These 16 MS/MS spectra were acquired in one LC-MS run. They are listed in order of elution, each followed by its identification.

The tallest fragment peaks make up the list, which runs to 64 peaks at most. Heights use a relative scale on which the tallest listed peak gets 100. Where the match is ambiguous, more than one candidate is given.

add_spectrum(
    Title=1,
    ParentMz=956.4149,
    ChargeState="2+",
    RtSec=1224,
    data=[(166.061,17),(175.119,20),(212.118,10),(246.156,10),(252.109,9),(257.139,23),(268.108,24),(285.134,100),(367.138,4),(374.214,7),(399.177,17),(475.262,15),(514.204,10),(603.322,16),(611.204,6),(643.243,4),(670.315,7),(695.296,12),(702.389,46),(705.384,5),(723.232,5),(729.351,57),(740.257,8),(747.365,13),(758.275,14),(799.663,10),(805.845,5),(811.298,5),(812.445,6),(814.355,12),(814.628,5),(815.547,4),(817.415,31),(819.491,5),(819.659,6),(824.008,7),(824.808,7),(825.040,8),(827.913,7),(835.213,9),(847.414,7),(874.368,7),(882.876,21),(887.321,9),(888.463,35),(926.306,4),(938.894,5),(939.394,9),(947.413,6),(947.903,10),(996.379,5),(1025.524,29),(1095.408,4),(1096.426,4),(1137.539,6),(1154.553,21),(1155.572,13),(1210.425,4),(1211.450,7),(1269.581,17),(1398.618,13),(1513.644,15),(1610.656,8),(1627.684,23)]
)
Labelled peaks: 175.119: y1, 246.156: y2, 252.109: int(HN), 257.139: a2, 285.134: b2, 367.138: int(HND), 374.214: y3, 399.177: b3, 475.262: y4, 514.204: b4, 603.322: y5, 643.243: b5, 702.389: y6, 740.257: b6-H2O, 758.275: b6, 805.845: y14-NH3²⁺, 814.355: y14²⁺, 817.415: y7, 874.368: y15-NH3²⁺, 882.876: y15²⁺, 887.321: b7, 888.463: y8, 947.413: p-H2O²⁺, 947.903: p-NH3²⁺, 1025.524: y9, 1095.408: b9, 1137.539: y10-NH3, 1154.553: y10, 1210.425: b10, 1269.581: y11, 1398.618: y12, 1513.644: y13, 1610.656: y14-NH3, 1627.684: y14
ID: FHNDEDEHADVQTQAR
Estimated confidence: near certain

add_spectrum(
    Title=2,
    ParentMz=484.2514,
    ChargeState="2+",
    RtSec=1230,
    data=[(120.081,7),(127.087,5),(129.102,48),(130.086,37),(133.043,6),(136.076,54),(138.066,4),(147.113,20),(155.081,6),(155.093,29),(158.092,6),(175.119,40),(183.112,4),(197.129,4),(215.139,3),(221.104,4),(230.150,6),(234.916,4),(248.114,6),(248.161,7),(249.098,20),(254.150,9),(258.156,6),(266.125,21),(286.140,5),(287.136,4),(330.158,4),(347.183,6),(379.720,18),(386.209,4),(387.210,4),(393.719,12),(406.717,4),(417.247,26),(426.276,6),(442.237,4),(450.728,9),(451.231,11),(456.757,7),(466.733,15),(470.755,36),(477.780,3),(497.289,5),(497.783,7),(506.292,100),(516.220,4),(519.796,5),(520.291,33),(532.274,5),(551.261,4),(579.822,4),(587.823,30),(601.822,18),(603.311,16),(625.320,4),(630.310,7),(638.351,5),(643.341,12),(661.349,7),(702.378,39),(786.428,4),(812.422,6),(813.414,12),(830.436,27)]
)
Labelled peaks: 158.092: y1-NH3, 175.119: y1, 248.114: b2-H2O, 249.098: b2-NH3, 266.125: b2, 286.140: int(VAD), 287.136: y2-NH3, 347.183: b3-H2O, 406.717: y7-H2O²⁺, 417.247: y3, 532.274: y4, 551.261: b5, 603.311: y5, 702.378: y6, 812.422: y7-H2O, 813.414: y7-NH3, 830.436: y7
ID: HQVADLER
Estimated confidence: near certain

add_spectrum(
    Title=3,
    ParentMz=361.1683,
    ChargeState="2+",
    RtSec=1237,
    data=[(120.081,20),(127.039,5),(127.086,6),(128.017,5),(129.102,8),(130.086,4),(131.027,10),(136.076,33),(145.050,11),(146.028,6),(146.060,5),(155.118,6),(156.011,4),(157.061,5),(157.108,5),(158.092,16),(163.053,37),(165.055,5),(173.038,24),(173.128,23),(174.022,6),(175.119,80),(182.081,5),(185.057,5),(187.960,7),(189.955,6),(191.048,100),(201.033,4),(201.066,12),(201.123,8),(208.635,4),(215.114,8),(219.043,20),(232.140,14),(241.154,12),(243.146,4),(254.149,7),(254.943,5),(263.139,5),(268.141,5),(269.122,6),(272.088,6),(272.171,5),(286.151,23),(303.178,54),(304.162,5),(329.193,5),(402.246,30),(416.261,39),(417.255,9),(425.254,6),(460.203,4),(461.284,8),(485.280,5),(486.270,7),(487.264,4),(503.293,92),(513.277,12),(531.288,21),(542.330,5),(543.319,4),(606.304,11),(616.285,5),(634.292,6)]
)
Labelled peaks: 157.108: y1-H2O, 158.092: y1-NH3, 163.053: a2, 173.038: b2-H2O, 175.119: y1, 191.048: b2, 215.114: y2-NH3, 232.140: y2, 402.246: y4, 513.277: y5-H2O, 531.288: y5, 616.285: y6-H2O, 634.292: y6
ID: SCEGLGR
Estimated confidence: very likely

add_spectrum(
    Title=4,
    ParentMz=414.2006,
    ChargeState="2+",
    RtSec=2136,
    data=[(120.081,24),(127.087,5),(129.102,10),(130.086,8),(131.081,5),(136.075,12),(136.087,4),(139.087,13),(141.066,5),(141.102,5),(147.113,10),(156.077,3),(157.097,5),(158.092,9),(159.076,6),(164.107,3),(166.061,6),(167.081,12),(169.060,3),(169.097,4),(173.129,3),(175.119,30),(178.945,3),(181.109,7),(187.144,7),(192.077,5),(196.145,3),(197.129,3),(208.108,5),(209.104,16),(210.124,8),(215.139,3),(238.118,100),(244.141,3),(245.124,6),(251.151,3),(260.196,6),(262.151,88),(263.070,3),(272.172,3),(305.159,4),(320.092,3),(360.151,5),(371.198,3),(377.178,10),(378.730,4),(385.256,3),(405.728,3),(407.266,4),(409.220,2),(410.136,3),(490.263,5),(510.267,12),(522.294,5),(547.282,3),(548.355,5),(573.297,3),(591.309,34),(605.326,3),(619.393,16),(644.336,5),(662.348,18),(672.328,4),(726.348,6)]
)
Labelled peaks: 120.081: imm F, 129.102: y1-H2O, 130.086: y1-NH3, 131.081: a2, 141.066: b2-H2O, 147.113: y1, 159.076: b2, 260.196: y2, 407.266: y3, 522.294: y4, 605.326: y5-CH4SO, 662.348: y6-CH4SO, 726.348: y6
ID: TGM[Oxidation]DFLK
Estimated confidence: very likely

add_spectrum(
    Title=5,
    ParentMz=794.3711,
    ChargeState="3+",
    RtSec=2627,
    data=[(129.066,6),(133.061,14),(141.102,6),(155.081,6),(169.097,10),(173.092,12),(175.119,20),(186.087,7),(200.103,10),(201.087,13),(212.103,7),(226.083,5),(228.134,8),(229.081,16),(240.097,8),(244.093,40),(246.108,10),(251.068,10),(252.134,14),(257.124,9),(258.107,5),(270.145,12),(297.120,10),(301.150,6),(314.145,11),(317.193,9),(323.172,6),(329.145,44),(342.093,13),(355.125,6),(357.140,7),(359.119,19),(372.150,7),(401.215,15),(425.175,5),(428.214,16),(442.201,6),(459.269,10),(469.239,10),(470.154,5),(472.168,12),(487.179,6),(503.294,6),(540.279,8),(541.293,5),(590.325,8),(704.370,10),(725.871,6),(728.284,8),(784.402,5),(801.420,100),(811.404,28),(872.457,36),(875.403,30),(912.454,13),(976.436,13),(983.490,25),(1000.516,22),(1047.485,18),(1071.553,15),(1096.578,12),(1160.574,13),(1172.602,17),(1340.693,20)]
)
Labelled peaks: 141.102: int(PA-CO), 155.081: int(AT-H2O), 169.097: int(PA), 173.092: int(AT), 175.119: y1, 186.087: int(QG), 200.103: int(AQ), 201.087: a2, 212.103: int(PN), 229.081: b2, 244.093: int(DQ), 252.134: int(PAT-H2O), 257.124: int(QQ), 270.145: int(PAT), 301.150: int(TAQ), 314.145: int(QQG), 317.193: y3, 329.145: a3, 357.140: b3, 359.119: int(DQD), 372.150: int(QDQ), 401.215: y8²⁺, 442.201: int(QQGQ), 469.239: int(PATAQ), 472.168: b4, 487.179: int(DQDQ), 503.294: y5, 540.279: int(PATAQA), 590.325: y6, 704.370: y7, 725.871: y15-H2O²⁺, 728.284: b6, 784.402: y8-NH3, 801.420: y8, 872.457: y9, 983.490: y10-NH3, 1000.516: y10, 1071.553: y11, 1172.602: y12, 1340.693: y14
ID: [Acetyl]-ADQDQQGQQPATAQAPNSSVAAR
Estimated confidence: near certain

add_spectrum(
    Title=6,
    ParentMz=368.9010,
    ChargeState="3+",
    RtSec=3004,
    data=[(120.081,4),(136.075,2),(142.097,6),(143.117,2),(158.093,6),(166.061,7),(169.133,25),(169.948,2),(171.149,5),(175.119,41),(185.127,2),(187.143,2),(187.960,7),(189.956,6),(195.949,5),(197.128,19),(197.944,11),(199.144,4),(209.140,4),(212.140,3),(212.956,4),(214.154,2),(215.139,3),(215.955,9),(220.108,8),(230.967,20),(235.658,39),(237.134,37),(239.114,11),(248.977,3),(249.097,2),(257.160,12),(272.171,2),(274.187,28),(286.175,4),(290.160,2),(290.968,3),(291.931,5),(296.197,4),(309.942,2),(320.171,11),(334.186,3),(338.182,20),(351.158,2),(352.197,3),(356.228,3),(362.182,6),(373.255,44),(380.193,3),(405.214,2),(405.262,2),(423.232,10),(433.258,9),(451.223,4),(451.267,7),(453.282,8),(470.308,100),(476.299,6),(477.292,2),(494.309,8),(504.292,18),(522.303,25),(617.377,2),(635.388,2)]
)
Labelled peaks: 158.093: y1-NH3, 169.133: int(PV-CO), 171.149: int(VV-CO), 175.119: y1, 185.127: int(LA), 187.143: int(TL-CO), 197.128: int(PV), 199.144: int(VV), 209.140: a2, 215.139: int(TL), 235.658: y4²⁺, 237.134: b2, 239.114: int(HT), 257.160: y2-NH3, 274.187: y2, 286.175: int(TLA), 296.197: int(PVV), 320.171: b3-H2O, 334.186: int(HTL-H2O), 338.182: b3, 352.197: int(HTL), 356.228: y3-NH3, 373.255: y3, 423.232: int(HTLA), 433.258: b4-H2O, 451.267: b4, 453.282: y4-NH3, 470.308: y4, 494.309: y9-H2O²⁺, 504.292: b5-H2O, 522.303: b5, 617.377: b6-H2O, 635.388: b6
ID: VHTLALPVVR
Estimated confidence: near certain

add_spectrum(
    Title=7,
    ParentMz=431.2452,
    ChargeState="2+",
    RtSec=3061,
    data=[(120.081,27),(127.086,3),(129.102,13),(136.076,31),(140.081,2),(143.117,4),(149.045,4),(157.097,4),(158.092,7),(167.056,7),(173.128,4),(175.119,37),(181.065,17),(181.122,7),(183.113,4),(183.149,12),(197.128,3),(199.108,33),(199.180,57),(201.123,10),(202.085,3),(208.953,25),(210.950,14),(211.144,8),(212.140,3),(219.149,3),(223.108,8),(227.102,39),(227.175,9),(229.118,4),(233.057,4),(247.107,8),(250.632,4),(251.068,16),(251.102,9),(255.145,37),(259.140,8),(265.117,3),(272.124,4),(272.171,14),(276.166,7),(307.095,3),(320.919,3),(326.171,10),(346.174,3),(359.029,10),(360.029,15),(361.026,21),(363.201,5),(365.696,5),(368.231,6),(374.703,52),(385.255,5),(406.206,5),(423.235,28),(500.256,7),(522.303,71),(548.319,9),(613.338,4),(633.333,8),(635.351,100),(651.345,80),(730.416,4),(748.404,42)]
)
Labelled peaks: 120.081: imm F, 158.092: y1-NH3, 175.119: y1, 183.149: a2, 199.108: int(PE-CO), 201.123: int(EV-CO), 211.144: b2, 227.102: int(PE), 229.118: int(EV), 259.140: y2-NH3, 276.166: y2, 326.171: int(PEV), 365.696: y6-H2O²⁺, 374.703: y6²⁺, 406.206: y3-NH3, 423.235: y3, 522.303: y4, 633.333: y5-H2O, 651.345: y5, 748.404: y6
ID: LPEVFTR
Estimated confidence: near certain

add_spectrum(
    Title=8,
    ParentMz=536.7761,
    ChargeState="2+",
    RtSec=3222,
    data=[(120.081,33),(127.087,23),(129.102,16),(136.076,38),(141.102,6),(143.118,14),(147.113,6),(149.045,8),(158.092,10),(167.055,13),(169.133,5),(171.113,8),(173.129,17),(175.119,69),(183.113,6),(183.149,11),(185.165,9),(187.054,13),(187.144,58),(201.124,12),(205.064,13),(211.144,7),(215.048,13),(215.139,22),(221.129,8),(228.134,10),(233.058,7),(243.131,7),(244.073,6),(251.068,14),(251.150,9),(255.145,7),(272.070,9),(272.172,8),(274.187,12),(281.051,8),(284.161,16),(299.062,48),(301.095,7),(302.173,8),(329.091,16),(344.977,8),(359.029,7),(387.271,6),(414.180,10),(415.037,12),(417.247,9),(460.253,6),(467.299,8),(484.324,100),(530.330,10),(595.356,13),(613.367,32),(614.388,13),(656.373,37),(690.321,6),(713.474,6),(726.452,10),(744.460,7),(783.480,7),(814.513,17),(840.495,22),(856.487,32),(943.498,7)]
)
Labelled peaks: 158.092: y1-NH3, 175.119: y1, 205.064: a2, 215.048: b2-H2O, 228.134: int(GGL), 233.058: b2, 272.070: b3-H2O, 274.187: y2, 329.091: b4-H2O, 387.271: y3, 467.299: y4-NH3, 484.324: y4, 595.356: y5-H2O, 613.367: y5, 726.452: y6, 783.480: y7, 840.495: y8, 943.498: y9
ID: ECGGLEPLVR
Estimated confidence: very likely

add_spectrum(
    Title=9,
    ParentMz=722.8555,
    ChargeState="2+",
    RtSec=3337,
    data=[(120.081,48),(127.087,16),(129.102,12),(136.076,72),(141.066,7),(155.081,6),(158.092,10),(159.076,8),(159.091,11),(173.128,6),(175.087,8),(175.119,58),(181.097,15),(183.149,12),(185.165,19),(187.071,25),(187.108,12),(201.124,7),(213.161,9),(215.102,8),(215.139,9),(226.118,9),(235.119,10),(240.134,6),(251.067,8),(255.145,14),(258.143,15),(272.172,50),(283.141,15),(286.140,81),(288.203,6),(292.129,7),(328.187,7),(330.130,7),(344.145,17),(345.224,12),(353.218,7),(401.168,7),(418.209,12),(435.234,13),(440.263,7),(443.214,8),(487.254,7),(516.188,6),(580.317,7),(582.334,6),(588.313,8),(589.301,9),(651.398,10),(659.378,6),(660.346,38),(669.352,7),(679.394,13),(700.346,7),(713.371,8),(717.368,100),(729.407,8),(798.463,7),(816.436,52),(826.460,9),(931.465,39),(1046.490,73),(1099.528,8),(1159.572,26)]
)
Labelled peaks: 127.087: int(GP-CO), 136.076: imm Y, 155.081: int(GP), 158.092: y1-NH3, 159.076: a2, 175.119: y1, 185.165: int(VI-CO), 187.071: b2, 187.108: int(DV-CO), 213.161: int(VI), 215.102: int(DV), 226.118: int(PQ), 255.145: y2-NH3, 258.143: a3, 272.172: y2, 283.141: int(GPQ), 286.140: b3, 292.129: int(QY), 328.187: int(DVI), 330.130: int(DDV), 344.145: int(IDD), 418.209: y3-NH3, 435.234: y3, 443.214: int(DVID), 660.346: y5, 700.346: y6-NH3, 717.368: y6, 816.436: y7, 931.465: y8, 1046.490: y9, 1159.572: y10
ID: ADVIDDVGPQYPR
Estimated confidence: near certain

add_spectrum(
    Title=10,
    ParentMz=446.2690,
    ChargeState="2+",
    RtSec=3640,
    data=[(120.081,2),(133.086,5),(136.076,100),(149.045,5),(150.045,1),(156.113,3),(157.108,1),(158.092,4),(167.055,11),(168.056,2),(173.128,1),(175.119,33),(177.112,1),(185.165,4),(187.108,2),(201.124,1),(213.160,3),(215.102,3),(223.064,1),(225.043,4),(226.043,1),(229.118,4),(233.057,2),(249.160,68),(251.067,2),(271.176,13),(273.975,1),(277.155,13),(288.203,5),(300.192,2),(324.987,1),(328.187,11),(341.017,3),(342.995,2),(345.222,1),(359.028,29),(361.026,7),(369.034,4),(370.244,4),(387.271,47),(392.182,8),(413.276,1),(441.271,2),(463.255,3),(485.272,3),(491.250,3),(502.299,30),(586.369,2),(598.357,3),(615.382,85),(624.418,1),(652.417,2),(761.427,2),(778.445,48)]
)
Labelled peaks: 136.076: imm Y, 157.108: y1-H2O, 158.092: y1-NH3, 175.119: y1, 185.165: int(VI-CO), 187.108: int(DV-CO), 201.124: int(LD-CO), 213.160: int(VI), 215.102: int(DV), 229.118: int(LD), 249.160: a2, 271.176: y2-NH3, 277.155: b2, 288.203: y2, 328.187: int(LDV), 370.244: y3-NH3, 387.271: y3, 392.182: int(YLD), 441.271: int(LDVI), 485.272: y4-NH3, 491.250: int(YLDV), 502.299: y4, 598.357: y5-NH3, 615.382: y5, 761.427: y6-NH3, 778.445: y6
ID: IYLDVIR
Estimated confidence: near certain

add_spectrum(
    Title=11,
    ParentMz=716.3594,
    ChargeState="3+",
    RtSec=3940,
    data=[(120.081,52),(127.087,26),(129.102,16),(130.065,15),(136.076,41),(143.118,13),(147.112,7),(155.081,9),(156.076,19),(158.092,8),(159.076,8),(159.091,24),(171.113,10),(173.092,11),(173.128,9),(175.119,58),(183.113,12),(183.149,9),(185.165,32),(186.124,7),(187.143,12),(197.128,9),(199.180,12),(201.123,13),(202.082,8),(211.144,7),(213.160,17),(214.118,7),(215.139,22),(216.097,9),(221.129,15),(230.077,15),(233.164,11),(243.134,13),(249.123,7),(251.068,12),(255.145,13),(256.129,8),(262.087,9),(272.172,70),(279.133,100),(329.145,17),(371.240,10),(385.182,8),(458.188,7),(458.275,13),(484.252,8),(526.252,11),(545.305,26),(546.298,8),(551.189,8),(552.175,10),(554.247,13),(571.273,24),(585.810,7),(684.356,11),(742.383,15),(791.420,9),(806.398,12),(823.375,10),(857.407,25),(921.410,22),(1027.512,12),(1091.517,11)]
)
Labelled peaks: 158.092: y1-NH3, 175.119: y1, 186.124: y3²⁺, 215.139: a2, 221.129: y4-NH3²⁺, 243.134: b2, 255.145: y2-NH3, 272.172: y2, 329.145: int(DNV), 371.240: y3, 458.188: int(EDNV), 458.275: y4, 545.305: y5, 554.247: b5-NH3, 571.273: b5, 684.356: b6, 742.383: y7-CH4SO, 857.407: y8-CH4SO, 921.410: y8, 1027.512: y10-CH4SO, 1091.517: y10
ID: LEDNVIVTATGIDNM[Oxidation]SSVPR
Estimated confidence: near certain

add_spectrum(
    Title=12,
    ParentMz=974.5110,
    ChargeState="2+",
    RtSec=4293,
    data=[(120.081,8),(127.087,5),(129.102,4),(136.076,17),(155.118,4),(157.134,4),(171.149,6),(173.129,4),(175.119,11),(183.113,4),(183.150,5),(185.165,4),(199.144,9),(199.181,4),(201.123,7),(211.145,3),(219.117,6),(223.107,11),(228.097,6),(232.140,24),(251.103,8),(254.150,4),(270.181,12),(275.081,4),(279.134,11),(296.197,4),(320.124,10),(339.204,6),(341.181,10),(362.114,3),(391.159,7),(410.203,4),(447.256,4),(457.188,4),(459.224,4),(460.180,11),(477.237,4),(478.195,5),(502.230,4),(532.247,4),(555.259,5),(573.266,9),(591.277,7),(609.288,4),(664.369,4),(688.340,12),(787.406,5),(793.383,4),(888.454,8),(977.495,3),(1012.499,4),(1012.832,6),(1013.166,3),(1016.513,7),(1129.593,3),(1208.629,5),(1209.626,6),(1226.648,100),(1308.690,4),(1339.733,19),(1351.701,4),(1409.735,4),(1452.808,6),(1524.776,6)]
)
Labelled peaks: 136.076: imm Y, 173.129: int(SL-CO), 175.119: y1, 183.113: int(SL-H2O), 183.150: int(LP-CO), 201.123: int(SL), 211.145: int(LP), 223.107: a2, 232.140: y2, 251.103: b2, 320.124: b3-H2O, 339.204: int(PIQ), 391.159: b4-H2O, 478.195: b5-H2O, 532.247: y5, 591.277: b6-H2O, 609.288: b6, 688.340: y7, 787.406: y8, 888.454: y9, 1016.513: y10, 1129.593: y11, 1208.629: y12-H2O, 1209.626: y12-NH3, 1226.648: y12, 1339.733: y13, 1452.808: y14
ID: SYSASLLPIQTVGVQGDGR
Estimated confidence: near certain

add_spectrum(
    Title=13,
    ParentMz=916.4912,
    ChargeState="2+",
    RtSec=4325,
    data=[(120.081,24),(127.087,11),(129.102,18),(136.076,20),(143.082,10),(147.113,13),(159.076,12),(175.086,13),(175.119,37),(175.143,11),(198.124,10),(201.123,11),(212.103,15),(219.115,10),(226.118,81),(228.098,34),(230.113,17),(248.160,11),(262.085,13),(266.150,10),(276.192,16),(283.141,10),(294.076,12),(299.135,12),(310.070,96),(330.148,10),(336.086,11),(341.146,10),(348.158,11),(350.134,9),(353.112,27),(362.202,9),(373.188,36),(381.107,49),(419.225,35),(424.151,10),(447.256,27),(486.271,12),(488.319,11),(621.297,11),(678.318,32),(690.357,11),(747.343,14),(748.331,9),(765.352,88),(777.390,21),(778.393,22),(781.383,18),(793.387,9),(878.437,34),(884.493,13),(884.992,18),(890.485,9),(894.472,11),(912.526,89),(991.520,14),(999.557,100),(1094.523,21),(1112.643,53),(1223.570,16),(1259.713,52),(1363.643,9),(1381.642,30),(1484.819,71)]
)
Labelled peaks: 120.081: imm F, 175.119: y1, 201.123: b2, 330.148: b3-H2O, 348.158: b3, 373.188: int(PQF), 486.271: int(PQFL), 488.319: y4, 884.493: p-CH4SO²⁺, 884.992: p-CH4SO²⁺ isotope, 912.526: y8, 999.557: y9, 1112.643: y10, 1259.713: y11, 1484.819: y13
ID: LSM[Oxidation]PQFLSPQAQSLLR
Estimated confidence: near certain

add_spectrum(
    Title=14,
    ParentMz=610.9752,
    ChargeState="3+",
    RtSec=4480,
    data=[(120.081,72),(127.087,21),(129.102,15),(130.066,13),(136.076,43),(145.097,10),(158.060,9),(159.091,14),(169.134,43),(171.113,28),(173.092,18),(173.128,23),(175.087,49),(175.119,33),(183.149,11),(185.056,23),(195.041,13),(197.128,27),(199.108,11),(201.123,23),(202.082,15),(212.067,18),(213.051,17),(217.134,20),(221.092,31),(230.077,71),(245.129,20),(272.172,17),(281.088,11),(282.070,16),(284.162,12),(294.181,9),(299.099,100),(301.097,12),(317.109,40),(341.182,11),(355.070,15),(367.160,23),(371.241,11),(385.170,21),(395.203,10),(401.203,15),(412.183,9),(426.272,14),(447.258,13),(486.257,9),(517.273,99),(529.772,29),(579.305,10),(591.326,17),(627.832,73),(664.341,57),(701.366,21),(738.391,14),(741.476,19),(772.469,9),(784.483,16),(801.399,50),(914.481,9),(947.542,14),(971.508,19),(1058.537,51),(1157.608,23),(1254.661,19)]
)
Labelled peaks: 120.081: imm F, 169.134: int(PV-CO), 171.113: int(GL), 173.128: int(SI-CO), 175.119: y1, 197.128: int(PV), 199.108: int(PT), 201.123: int(SI), 202.082: a2, 212.067: b2-H2O, 213.051: b2-NH3, 217.134: int(FP-CO), 230.077: b2, 245.129: int(FP), 284.162: int(PVS), 299.099: b3-H2O, 317.109: b3, 341.182: int(PVSG), 395.203: int(SGLH), 401.203: y7²⁺, 412.183: b4-H2O, 486.257: y9²⁺, 517.273: y5, 529.772: y10²⁺, 579.305: y11²⁺, 591.326: int(PVSGLH), 627.832: y12²⁺, 664.341: y6, 701.366: y13²⁺, 801.399: y7, 914.481: y8, 971.508: y9, 1058.537: y10, 1157.608: y11, 1254.661: y12
ID: DNSIFPVSGLHFPTSGR
Estimated confidence: near certain

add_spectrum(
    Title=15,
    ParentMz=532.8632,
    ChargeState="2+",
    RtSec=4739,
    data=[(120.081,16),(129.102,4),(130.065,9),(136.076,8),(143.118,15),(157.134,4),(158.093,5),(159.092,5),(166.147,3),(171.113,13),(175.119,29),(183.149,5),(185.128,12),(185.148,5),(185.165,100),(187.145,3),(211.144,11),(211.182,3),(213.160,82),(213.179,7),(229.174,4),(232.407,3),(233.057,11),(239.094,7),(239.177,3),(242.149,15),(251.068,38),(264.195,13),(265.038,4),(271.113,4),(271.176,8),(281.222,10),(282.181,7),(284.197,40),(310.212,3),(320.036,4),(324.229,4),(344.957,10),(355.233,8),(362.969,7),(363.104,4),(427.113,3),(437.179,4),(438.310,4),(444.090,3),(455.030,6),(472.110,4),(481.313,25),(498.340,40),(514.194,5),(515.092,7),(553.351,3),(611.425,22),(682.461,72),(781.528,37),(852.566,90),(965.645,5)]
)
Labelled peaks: 143.118: int(AV-CO), 157.134: int(LA-CO), 158.093: y1-NH3, 171.113: int(AV), 175.119: y1, 183.149: int(LP-CO), 185.128: int(LA), 185.165: a2, 211.144: int(LP), 213.160: b2, 242.149: int(AVA), 271.176: y2-NH3, 282.181: int(ALP), 284.197: b3, 324.229: int(LPL), 355.233: int(LAVA), 481.313: y4-NH3, 498.340: y4, 611.425: y5, 682.461: y6, 781.528: y7, 852.566: y8, 965.645: y9
ID: VLAVALPLLR
Estimated confidence: near certain

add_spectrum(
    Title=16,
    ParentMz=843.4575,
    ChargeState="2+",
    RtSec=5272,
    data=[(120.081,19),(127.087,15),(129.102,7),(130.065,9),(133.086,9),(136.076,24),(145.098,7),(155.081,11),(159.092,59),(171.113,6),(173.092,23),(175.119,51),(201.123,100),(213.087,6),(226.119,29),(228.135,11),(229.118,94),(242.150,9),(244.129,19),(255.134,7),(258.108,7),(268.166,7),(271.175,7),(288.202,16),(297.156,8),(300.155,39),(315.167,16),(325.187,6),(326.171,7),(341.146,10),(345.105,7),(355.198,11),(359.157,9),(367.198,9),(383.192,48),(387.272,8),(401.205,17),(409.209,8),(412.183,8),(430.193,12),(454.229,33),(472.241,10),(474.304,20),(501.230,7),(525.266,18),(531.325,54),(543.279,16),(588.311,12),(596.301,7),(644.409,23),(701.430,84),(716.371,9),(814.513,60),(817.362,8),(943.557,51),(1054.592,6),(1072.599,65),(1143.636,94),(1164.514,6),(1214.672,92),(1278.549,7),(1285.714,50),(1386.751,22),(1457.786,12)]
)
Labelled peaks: 145.098: int(AT-CO), 155.081: int(AT-H2O), 171.113: int(LG), 173.092: int(AT), 175.119: y1, 201.123: a2, 226.119: int(ATA-H2O), 228.135: int(GLG), 229.118: b2, 244.129: int(ATA), 271.175: y2-NH3, 288.202: y2, 300.155: b3, 315.167: int(ATAA), 383.192: b4-H2O, 387.272: y3, 401.205: b4, 454.229: b5-H2O, 472.241: b5, 474.304: y4, 525.266: b6-H2O, 531.325: y5, 543.279: b6, 596.301: b7-H2O, 644.409: y6, 701.430: y7, 814.513: y8, 943.557: y9, 1054.592: y10-H2O, 1072.599: y10, 1143.636: y11, 1214.672: y12, 1285.714: y13, 1386.751: y14, 1457.786: y15
ID: DIATAAAEELGLGSVLR
Estimated confidence: near certain

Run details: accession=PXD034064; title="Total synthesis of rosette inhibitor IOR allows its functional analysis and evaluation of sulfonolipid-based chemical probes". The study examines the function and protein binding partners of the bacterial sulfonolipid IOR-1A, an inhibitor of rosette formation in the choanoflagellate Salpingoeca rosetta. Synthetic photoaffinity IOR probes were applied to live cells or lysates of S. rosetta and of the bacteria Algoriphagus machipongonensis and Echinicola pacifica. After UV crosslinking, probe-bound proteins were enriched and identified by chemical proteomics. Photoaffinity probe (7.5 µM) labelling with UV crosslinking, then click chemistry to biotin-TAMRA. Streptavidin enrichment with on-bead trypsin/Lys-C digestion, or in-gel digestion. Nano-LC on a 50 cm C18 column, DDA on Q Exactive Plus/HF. Cleaved with trypsin.